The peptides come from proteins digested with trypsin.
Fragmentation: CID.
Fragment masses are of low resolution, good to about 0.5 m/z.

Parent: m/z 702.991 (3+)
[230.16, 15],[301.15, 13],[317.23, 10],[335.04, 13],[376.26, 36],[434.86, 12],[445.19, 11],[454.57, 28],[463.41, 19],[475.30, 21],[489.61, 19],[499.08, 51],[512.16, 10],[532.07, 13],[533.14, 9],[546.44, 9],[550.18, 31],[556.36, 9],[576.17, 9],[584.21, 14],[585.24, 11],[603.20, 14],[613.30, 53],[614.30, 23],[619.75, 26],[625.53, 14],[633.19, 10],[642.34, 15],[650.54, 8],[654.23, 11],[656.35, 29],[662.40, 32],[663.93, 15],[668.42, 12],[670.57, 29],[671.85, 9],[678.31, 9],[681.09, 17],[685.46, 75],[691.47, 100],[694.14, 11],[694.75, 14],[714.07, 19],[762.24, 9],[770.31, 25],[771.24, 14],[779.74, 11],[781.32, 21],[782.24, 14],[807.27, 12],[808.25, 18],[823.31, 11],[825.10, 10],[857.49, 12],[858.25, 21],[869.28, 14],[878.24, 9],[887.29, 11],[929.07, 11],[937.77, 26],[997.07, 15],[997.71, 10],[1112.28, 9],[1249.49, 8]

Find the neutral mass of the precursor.
2105.951 Da, which is the difference m/z − 1.00728 multiplied by 3.

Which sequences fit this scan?
[+229.1629]-APNTPASGANGDGSMSQTQS
Probability: 99%
Competing matches: none found

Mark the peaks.
ion	m/z
b4	613.30
y5	550.18
b13^2+	670.57
b18^2+	937.77
b4 iso1	614.30
b6	781.32
b14^2+	714.07
y8-17	808.25
y6	681.09
b11^2+	584.21
b1	301.15
y3	335.04
y8-18	807.27
y4-18	445.19
b3	512.16
y8	825.10

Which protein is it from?
Protease 1 (P15636, Achromobacter lyticus), residues 287 to 306.